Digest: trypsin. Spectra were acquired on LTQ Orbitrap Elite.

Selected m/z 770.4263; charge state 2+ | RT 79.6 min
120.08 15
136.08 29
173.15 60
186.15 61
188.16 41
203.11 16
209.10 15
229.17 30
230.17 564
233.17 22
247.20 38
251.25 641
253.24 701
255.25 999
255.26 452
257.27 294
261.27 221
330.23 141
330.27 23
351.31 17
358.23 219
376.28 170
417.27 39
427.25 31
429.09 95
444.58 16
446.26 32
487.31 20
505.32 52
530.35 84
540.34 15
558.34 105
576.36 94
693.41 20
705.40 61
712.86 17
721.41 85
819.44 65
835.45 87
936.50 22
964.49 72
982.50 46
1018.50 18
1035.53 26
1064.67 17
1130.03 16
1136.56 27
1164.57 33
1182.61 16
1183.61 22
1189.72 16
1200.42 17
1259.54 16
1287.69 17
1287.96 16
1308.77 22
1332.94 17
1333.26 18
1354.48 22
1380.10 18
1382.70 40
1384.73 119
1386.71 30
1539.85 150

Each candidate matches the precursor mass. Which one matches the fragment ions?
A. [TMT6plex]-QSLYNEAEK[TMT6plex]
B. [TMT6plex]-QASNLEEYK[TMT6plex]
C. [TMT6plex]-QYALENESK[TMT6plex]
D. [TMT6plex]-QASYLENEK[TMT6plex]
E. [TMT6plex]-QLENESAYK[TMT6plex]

Option A, [TMT6plex]-QSLYNEAEK[TMT6plex].

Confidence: near certain, 99%
Labelled peaks: 376.28 = y1; 505.32 = y2; 576.36 = y3; 705.40 = y4; 819.44 = y5; 982.50 = y6; 1182.61 = y8; 358.23 = b1; 558.34 = b3; 721.41 = b4; 835.45 = b5; 964.49 = b6; 1035.53 = b7; 1164.57 = b8; 487.31 = y2-H2O; 427.25 = b2-H2O; 540.34 = b3-H2O; 1018.50 = b7-NH3; 330.23 = a1; 417.27 = a2; 530.35 = a3; 693.41 = a4; 936.50 = a6; 1539.85 = prec; 136.08 = Imm-Y; 230.17 = tag ion